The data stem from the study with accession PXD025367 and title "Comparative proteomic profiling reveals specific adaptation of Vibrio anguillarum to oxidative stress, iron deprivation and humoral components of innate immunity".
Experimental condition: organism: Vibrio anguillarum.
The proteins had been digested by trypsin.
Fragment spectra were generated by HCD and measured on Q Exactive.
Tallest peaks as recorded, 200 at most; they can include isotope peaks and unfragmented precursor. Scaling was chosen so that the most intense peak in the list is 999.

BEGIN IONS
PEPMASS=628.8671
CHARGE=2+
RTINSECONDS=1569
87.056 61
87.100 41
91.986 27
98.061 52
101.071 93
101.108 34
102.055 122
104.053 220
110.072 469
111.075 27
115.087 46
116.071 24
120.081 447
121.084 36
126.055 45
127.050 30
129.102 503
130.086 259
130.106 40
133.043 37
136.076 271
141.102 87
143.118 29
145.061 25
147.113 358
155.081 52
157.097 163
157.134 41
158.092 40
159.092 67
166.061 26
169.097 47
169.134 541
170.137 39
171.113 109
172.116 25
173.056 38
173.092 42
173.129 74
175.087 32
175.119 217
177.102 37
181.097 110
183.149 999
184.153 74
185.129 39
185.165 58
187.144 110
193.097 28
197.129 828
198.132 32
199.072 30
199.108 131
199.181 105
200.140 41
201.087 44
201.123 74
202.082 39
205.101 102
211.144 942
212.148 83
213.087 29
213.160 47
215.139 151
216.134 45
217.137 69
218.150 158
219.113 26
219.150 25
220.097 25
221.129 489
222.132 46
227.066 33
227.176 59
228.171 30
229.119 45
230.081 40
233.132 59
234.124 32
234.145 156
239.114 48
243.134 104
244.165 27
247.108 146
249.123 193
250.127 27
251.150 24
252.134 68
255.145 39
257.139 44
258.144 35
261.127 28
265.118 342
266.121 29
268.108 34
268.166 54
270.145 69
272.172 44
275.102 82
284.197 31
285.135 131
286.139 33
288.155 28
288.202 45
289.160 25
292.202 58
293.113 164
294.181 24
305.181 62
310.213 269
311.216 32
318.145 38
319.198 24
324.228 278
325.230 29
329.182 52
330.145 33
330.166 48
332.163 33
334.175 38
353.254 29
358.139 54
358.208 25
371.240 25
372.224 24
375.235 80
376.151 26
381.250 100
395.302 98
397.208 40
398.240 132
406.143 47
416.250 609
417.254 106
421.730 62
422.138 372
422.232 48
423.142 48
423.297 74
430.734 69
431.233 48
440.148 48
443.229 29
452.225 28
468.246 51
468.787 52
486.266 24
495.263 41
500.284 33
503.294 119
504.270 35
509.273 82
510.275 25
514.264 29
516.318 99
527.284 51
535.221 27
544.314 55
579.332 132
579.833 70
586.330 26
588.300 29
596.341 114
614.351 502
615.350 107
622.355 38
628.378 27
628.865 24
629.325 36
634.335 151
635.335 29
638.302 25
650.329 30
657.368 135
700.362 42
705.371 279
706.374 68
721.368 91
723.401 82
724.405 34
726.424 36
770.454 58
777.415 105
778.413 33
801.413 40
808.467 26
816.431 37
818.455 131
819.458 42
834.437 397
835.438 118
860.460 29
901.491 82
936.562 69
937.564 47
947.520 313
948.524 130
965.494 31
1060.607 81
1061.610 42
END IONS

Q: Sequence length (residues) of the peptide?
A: Residues: 12.

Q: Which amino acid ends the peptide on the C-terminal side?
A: Lysine, K.

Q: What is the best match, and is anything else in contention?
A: VPLLGYPTPTAK
Est. probability: 99%

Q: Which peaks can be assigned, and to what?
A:
y1: 147.113
y2: 218.150
y3: 319.198
y4: 416.250
y6: 614.351
y7: 777.415
y8: 834.437
y9: 947.520
y10: 1060.607
y11++: 579.332
b2: 197.129
b3: 310.213
b4: 423.297
y1-H2O: 129.102
y1-NH3: 130.086
y2-H2O: 200.140
y2-NH3: 201.123
y4-H2O: 398.240
y6-H2O: 596.341
y8-H2O: 816.431
b3-H2O: 292.202
a2: 169.134
a4: 395.302
p++: 628.865
int(PTA-H2O): 252.134
int(PTA): 270.145
int(LLG): 284.197
int(GYP): 318.145
int(PLL): 324.228
int(LGY): 334.175
int(PLLG): 381.250
int(PTPT): 397.208
int(PTPTA): 468.246
int(PLLGY): 544.314
Imm-K: 101.108
Imm-Y: 136.076
y1-H2O iso1: 130.106
a2 iso1: 170.137
b2 iso1: 198.132
b3 iso1: 311.216
int(PLL) iso1: 325.230
y4 iso1: 417.254
y11++ iso1: 579.833
y6 iso1: 615.350
y7 iso1: 778.413
y8 iso1: 835.438
y9 iso1: 948.524
y10 iso1: 1061.610
Probable second peptide in the scan: EYM(ox)IAMQSLR/2 at m/z 629.30, with y1 175.119, y2 288.202, b2 293.113, y3 375.235, b3 440.148, y4 503.294, y5 634.335, y6 705.371, y7 818.455, y8 965.494